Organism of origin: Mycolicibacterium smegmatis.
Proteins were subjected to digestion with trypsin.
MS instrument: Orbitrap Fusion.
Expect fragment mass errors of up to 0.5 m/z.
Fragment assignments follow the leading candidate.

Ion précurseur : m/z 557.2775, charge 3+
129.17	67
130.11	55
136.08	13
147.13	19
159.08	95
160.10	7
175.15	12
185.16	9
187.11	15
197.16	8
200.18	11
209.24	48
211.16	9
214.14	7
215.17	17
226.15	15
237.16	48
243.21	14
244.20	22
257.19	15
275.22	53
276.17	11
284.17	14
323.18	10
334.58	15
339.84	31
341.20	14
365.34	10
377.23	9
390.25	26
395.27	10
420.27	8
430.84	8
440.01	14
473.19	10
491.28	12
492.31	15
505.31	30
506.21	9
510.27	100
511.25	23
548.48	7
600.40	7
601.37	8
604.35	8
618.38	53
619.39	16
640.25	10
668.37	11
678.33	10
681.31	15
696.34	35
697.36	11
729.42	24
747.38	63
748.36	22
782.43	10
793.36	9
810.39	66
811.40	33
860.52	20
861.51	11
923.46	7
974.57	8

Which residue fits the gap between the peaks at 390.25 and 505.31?
That is a gap of 115.06, so it matches aspartate (D) (residue mass 115.03).

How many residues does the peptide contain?
Length: 14 residues.

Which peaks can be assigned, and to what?
ion	m/z
y1-H2O+	129.17
y1+	147.13
imm W	159.08
a2+	209.24
b2+	237.16
y2-H2O+	257.19
y2+	275.22
b4-H2O+	377.23
y3+	390.25
b4+	395.27
y7++	430.84
b5-H2O+	492.31
y4+	505.31
y4+ isotope	506.21
b5+	510.27
b5+ isotope	511.25
y5-H2O+	600.40
y5-NH3+	601.37
y5+	618.38
y5+ isotope	619.39
a6+	668.37
b6-H2O+	678.33
b6+	696.34
b6+ isotope	697.36
y6-H2O+	729.42
y6+	747.38
y6+ isotope	748.36
b7+	810.39
b7+ isotope	811.40
y7+	860.52
y7+ isotope	861.51
b8+	923.46
y8+	974.57

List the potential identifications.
{"HVGTDWNIEIDDKK": "confident"}

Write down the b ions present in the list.
b2, b4, b5, b6, b7 and b8.